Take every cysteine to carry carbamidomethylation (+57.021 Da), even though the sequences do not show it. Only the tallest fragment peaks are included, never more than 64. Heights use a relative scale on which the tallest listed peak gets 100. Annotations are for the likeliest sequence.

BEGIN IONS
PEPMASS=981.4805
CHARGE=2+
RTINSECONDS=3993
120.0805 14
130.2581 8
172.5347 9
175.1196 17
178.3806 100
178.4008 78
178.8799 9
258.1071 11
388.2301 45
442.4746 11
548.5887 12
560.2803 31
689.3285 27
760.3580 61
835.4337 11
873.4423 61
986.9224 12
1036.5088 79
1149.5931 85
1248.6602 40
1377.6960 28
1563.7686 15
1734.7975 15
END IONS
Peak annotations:
175.1196	y1
388.2301	y3
560.2803	y5
689.3285	y6
760.3580	y7
873.4423	y8
1036.5088	y9
1149.5931	y10
1248.6602	y11
1377.6960	y12
258.1071	int. QE
Peptide call: INGDGQEVLYLAEGDNVR
Confidence: confident, 99%
Precursor error: -1.3 ppm; Explained intensity: 62%; Bond coverage: 10 of 17; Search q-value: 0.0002; Residues the ladder does not order: I1-Q6, G14-D15, N16-V17

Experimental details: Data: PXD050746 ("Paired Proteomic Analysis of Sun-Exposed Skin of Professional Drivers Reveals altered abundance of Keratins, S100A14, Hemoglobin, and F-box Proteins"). The sample originates from Homo sapiens. Sample conditions: material: facial skin (microdermabrasion sample). Cleaved with trypsin. Run on Orbitrap Fusion Lumos, fragmented with HCD.